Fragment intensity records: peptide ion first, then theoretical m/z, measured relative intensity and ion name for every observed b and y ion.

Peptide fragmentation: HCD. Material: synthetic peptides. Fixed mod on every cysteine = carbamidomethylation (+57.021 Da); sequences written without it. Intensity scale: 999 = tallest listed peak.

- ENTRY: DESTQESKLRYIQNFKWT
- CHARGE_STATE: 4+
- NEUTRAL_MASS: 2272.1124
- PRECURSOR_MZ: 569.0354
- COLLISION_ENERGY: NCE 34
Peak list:
120.066 ... 294 = y1 / 245.077 ... 999 = b2 / 306.145 ... 587 = y2 / 332.109 ... 59 = b3 / 434.240 ... 118 = y3 / 528.628 ... 29 = y12+++ /
581.308 ... 59 = y4 / 614.328 ... 59 = y14+++ / 628.333 ... 147 = y9++ / 648.011 ... 118 = y15+++ / 677.022 ... 294 = y16+++ / 684.875 ... 59 = y10++ /
695.351 ... 59 = y5 / 792.438 ... 59 = y12++ / 856.960 ... 88 = y13++ / 920.989 ... 59 = y14++

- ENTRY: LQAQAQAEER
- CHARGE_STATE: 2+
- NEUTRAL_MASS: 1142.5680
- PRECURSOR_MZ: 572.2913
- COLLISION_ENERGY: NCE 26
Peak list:
175.119 ... 60 = y1 / 242.150 ... 549 = b2 / 304.162 ... 50 = y2 / 313.187 ... 160 = b3 / 433.204 ... 50 = y3 / 441.246 ... 50 = b4 /
451.720 ... 30 = y8++ / 504.241 ... 130 = y4 / 512.283 ... 40 = b5 / 515.749 ... 90 = y9++ / 632.300 ... 130 = y5 / 703.337 ... 300 = y6 /
831.396 ... 240 = y7 / 902.433 ... 999 = y8

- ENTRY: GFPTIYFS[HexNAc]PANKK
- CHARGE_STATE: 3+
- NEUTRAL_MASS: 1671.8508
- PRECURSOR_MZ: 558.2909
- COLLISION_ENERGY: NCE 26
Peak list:
147.113 ... 80 = y1 / 205.097 ... 490 = b2 / 275.208 ... 50 = y2 / 302.150 ... 30 = b3 / 389.251 ... 20 = y3 / 403.198 ... 30 = b4 /
516.282 ... 100 = b5 / 557.341 ... 230 = y5 / 579.295 ... 30 = y8++ / 635.838 ... 60 = y9++ / 679.345 ... 50 = b6 / 686.361 ... 60 = y10++ /
734.888 ... 999 = y11++ / 808.422 ... 20 = y12++ / 826.413 ... 20 = b7 / 847.452 ... 20 = y6 / 994.520 ... 20 = y7 / 1157.584 ... 30 = y8

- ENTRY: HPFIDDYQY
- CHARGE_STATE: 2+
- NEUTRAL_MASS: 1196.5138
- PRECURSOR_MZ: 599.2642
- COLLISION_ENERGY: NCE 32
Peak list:
182.081 ... 649 = y1 / 235.119 ... 420 = b2 / 310.140 ... 40 = y2 / 382.187 ... 60 = b3 / 495.271 ... 120 = b4 / 610.298 ... 100 = b5 /
725.325 ... 999 = b6 / 888.389 ... 320 = b7

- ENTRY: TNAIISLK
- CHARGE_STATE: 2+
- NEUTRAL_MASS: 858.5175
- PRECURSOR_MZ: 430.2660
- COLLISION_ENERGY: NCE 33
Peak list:
147.113 ... 999 = y1 / 216.098 ... 539 = b2 / 260.197 ... 609 = y2 / 287.135 ... 220 = b3 / 347.229 ... 579 = y3 / 460.313 ... 749 = y4 /
573.397 ... 320 = y5 / 644.434 ... 500 = y6 / 758.477 ... 140 = y7

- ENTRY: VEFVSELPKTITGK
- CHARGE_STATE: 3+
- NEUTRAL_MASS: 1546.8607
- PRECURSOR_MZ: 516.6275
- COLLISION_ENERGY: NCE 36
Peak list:
147.113 ... 80 = y1 / 204.134 ... 130 = y2 / 229.118 ... 490 = b2 / 305.182 ... 170 = y3 / 372.734 ... 120 = y7++ / 376.187 ... 70 = b3 /
418.266 ... 70 = y4 / 429.276 ... 80 = y8++ / 493.798 ... 30 = y9++ / 519.314 ... 180 = y5 / 537.314 ... 240 = y10++ / 586.848 ... 150 = y11++ /
647.409 ... 70 = y6 / 660.382 ... 50 = y12++ / 744.461 ... 999 = y7 / 857.545 ... 180 = y8 / 986.588 ... 90 = y9 / 1073.620 ... 440 = y10 /
1172.688 ... 60 = y11

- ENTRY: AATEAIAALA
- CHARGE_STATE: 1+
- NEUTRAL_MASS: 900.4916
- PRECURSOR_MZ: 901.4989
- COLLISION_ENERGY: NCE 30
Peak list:
373.172 ... 430 = b4 / 444.209 ... 999 = b5 / 557.293 ... 539 = b6 / 628.330 ... 709 = b7 / 699.367 ... 529 = b8

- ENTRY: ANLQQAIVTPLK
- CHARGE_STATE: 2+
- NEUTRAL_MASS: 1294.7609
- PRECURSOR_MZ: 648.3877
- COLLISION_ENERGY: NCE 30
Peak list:
147.113 ... 300 = y1 / 186.087 ... 909 = b2 / 260.197 ... 80 = y2 / 299.171 ... 480 = b3 / 357.250 ... 689 = y3 / 427.230 ... 100 = b4 /
458.297 ... 609 = y4 / 499.306 ... 90 = y9++ / 555.289 ... 110 = b5 / 555.848 ... 60 = y10++ / 557.366 ... 340 = y5 / 626.326 ... 100 = b6 /
670.450 ... 410 = y6 / 741.487 ... 679 = y7 / 869.545 ... 999 = y8 / 939.526 ... 50 = b9 / 997.604 ... 549 = y9 / 1110.688 ... 150 = y10

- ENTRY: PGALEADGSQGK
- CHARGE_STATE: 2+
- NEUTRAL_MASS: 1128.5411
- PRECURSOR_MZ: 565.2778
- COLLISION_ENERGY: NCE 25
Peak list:
147.113 ... 60 = y1 / 155.081 ... 280 = b2 / 204.134 ... 170 = y2 / 226.119 ... 689 = b3 / 332.193 ... 50 = y3 / 339.203 ... 430 = b4 /
419.225 ... 40 = y4 / 452.722 ... 30 = y9++ / 468.245 ... 440 = b5 / 476.246 ... 390 = y5 / 488.241 ... 30 = y10++ / 516.751 ... 20 = y11++ /
539.282 ... 160 = b6 / 591.273 ... 340 = y6 / 654.309 ... 290 = b7 / 662.310 ... 829 = y7 / 711.331 ... 10 = b8 / 791.353 ... 999 = y8 /
798.363 ... 30 = b9 / 904.437 ... 470 = y9 / 926.421 ... 70 = b10 / 975.474 ... 320 = y10 / 983.443 ... 30 = b11 / 1032.496 ... 559 = y11